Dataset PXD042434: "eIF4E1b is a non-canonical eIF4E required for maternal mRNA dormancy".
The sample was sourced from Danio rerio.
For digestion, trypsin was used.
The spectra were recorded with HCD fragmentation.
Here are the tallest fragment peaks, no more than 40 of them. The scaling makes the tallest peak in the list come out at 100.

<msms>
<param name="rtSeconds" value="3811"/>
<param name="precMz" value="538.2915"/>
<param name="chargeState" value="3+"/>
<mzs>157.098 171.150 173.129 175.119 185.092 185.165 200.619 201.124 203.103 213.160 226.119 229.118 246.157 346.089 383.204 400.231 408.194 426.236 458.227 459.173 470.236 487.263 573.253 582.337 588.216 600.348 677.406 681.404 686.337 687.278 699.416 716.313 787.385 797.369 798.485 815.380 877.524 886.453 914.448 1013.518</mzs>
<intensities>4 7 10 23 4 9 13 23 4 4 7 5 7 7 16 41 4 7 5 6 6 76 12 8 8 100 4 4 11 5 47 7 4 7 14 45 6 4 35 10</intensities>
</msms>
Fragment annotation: y1 at 175.119, y3 at 400.231, y3++ at 200.619, y4 at 487.263, y5 at 600.348, y6 at 699.416, y7 at 798.485, b4 at 458.227, b5 at 573.253, b6 at 686.337, b7 at 815.380, b7++ at 408.194, b8 at 914.448, b9 at 1013.518, y3-NH3 at 383.204, y4-NH3 at 470.236, y5-H2O at 582.337, y6-H2O at 681.404, b7-H2O at 797.369, a7 at 787.385, a8 at 886.453, internal-SP-CO at 157.098, internal-LS-CO at 173.129, internal-SP at 185.092, internal-VL-CO at 185.165, internal-LS at 201.124, internal-VL at 213.160, internal-PQ at 226.119, internal-DL at 229.118, internal-DDD at 346.089, internal-LSPQ at 426.236, internal-DDDL at 459.173
Possible sequences:
1. VKDDDLEVVLSPQR [almost certain]
PTMs: none | Bonds covered: 9 of 13 | Species: Danio rerio